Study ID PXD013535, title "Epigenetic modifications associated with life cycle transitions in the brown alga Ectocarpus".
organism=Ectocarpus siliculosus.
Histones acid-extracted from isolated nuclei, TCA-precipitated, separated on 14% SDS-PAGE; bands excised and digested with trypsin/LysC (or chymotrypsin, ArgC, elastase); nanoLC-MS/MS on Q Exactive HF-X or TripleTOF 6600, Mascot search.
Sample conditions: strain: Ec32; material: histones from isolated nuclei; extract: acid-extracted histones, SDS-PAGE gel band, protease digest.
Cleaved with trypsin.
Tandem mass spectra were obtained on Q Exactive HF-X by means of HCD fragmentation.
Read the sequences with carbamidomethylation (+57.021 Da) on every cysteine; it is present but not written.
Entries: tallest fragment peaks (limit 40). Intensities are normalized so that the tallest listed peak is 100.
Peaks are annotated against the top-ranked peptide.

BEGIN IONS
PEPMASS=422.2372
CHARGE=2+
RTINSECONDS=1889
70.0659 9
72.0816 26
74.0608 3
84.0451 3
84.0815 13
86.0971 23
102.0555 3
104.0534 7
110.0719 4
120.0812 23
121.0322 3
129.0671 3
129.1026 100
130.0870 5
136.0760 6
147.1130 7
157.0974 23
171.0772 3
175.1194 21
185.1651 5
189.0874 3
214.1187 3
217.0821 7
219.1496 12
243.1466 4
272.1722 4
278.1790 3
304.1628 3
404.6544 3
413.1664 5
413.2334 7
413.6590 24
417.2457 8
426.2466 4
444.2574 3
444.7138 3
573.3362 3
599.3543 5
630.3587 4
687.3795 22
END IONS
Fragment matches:
m/z 175.1194: y1 +R
m/z 304.1628: y2 +E
m/z 417.2457: y3 +L
m/z 573.3362: y5 +GV
m/z 630.3587: y6 +G
m/z 687.3795: y7 +G
m/z 157.0974: b2 +GV
m/z 214.1187: b3 +G
m/z 129.1026: a2
m/z 413.2334: precursor-H2O++
m/z 72.0816: Imm-V
m/z 84.0451: Imm-E-H2O
m/z 86.0971: Imm-L/I
m/z 102.0555: Imm-E
Top hit: GVGGGVLER, secure
Precursor mass error: -1.4 ppm | Explained intensity: 59% | Species: Ectocarpus siliculosus | Observed mass: 842.460 Da | Order taken from the database: G1-V2, G5-V6